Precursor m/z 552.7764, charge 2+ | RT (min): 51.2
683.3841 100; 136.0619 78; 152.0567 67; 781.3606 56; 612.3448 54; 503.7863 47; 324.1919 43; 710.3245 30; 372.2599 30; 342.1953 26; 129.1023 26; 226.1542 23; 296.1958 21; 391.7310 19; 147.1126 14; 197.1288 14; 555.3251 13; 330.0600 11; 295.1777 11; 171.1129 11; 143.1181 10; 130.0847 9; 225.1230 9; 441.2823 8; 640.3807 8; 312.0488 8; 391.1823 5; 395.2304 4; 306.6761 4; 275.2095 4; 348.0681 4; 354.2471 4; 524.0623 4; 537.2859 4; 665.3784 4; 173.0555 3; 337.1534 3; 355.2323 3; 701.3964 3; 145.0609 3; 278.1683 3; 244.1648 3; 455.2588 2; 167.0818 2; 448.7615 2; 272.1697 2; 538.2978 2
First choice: (pyro)-QLVAGNS(ph)PKK (0.99)
Elemental formula: C45H78N13O17P
Precursor error: +0.6 ppm
Bonds covered: 6 of 9
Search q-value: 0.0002
From protein: Ribosomal RNA processing protein 36 homolog (RRP36, Q96EU6)
Location: 67-76
Organism: Homo sapiens
Precursor neutral mass: 1103.538 Da
Order taken from the database: Q1-L2, G5-S7
Fragment ions:
y1-H2O 129.10
y1-NH3 130.08
int VA-CO 143.12
y1 147.11
int VA 171.11
a2 197.13
b2 225.12
int PK 226.15
y2 275.21
y5-H3PO4^2 278.17
a3 296.20
y6-H3PO4^2 306.68
b3 324.19
y7-H3PO4^2 342.20
y3-H2O 354.25
y3-NH3 355.23
y3 372.26
y7^2 391.18
y8-H3PO4^2 391.73
b4 395.23
y4-H3PO4 441.28
precursor-H3PO4^2 503.79
y5-H3PO4 555.33
y6-H3PO4 612.34
y7-H3PO4 683.38
y6 710.32
y7 781.36

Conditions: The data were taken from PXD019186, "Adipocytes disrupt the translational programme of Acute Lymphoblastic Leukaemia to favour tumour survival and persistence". This sample is of Homo sapiens origin. The study asks how bone marrow adipocytes change the signalling of acute lymphoblastic leukaemia cells. Nalm-6 cells were co-cultured with 3T3-L1 adipocytes or pre-adipocytes for 24 or 72 h, then profiled by label-free phosphoproteomics. There were two biological replicates per condition, each injected twice. The sample: strain: Nalm-6; material: leukaemia cells isolated from co-culture; health: acute lymphoblastic leukaemia; medium: RPMI 1640 with 10% FBS; extract: phosphopeptides (TiO2 enrichment). Digestion: trypsin. Recorded on Q Exactive.